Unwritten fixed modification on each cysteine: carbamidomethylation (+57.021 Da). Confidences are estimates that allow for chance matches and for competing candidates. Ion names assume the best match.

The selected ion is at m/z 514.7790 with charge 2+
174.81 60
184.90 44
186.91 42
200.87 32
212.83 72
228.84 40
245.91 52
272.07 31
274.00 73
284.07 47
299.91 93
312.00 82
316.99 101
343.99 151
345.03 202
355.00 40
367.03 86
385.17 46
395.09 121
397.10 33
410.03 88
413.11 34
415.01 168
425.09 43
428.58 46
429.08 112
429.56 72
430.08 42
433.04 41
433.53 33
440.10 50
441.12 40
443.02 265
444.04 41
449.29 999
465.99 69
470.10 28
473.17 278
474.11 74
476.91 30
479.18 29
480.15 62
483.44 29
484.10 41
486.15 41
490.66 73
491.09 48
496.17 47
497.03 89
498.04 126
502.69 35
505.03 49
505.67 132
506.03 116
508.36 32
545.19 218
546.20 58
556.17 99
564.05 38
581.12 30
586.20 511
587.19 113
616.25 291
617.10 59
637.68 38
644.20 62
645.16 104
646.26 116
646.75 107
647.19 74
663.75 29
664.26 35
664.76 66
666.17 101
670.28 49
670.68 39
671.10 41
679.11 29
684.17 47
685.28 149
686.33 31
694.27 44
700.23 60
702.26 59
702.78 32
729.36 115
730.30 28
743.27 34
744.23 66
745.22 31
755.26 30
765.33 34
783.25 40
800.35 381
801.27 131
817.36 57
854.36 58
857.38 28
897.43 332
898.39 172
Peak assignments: 274.00 y2 | 343.99 b3 | 345.03 y3 | 425.09 b4-H2O | 443.02 b4 | 444.04 b4+i | 449.29 y8²⁺ | 473.17 y4 | 474.11 y4+i | 505.67 parent-H2O²⁺ | 556.17 b5 | 586.20 y5 | 587.19 y5+i | 666.17 b6-H2O | 684.17 b6 | 685.28 y6 | 686.33 y6+i | 755.26 b7 | 800.35 y7 | 801.27 y7+i | 854.36 b8 | 897.43 y8 | 898.39 y8+i
Rank 1: MPDVLQAVR
Estimated confidence: high
Modified residues: none; Chemical formula: C44H77N13O13S; Calculated monoisotopic mass: 1027.5485 Da; Precursor mass error: -4.9 ppm; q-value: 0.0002; Order not fixed by the main ion series: none

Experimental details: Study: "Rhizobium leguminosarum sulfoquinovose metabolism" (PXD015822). The origin of the sample is Rhizobium cf. leguminosarum. The sample: material: whole cell lysate; treatment: sulfoquinovose. Proteolysis was carried out with trypsin. These are CID spectra acquired on LTQ Orbitrap Elite. Low-resolution MS/MS; allow 0.5 m/z on fragment masses.